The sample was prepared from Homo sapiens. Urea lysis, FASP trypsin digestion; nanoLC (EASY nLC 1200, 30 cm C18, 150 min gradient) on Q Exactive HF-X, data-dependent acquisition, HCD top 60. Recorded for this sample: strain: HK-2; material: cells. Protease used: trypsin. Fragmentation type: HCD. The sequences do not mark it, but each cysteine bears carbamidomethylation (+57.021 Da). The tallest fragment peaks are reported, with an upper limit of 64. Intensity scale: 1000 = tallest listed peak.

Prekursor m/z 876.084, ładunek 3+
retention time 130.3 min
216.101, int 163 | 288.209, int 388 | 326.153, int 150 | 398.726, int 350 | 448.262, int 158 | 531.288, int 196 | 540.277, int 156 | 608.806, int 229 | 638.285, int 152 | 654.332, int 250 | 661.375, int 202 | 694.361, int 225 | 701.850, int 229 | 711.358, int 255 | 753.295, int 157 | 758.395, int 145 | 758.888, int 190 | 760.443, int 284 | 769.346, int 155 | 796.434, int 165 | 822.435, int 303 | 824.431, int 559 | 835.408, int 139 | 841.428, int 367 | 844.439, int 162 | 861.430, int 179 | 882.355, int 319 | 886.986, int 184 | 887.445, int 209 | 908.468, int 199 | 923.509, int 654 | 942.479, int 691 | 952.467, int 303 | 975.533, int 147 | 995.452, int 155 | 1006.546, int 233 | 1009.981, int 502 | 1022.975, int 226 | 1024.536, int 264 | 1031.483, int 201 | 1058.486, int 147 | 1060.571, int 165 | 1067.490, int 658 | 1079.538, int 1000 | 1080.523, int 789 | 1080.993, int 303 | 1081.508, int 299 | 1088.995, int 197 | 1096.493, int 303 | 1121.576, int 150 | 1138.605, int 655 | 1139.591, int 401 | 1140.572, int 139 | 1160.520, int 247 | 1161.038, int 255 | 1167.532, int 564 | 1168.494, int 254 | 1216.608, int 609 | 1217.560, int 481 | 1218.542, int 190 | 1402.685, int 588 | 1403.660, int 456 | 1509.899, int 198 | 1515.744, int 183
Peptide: SLSFWDVGEPNNIATLEDCATMR
Reliability: 90%
Lower-ranked matches: -
Modified residues: only the fixed ones
Intensity explained: 10%
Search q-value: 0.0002
Observed mass: 2625.230 Da
Stretches of unproven order: S1-V7, G8-I13, E17-D18, C19-R23
Marked peaks: y5 at 638.285, b7 at 835.408, y7 at 882.355, y8 at 995.452, y9 at 1096.493, y20-H2O 2+ at 1161.038, y10 at 1167.532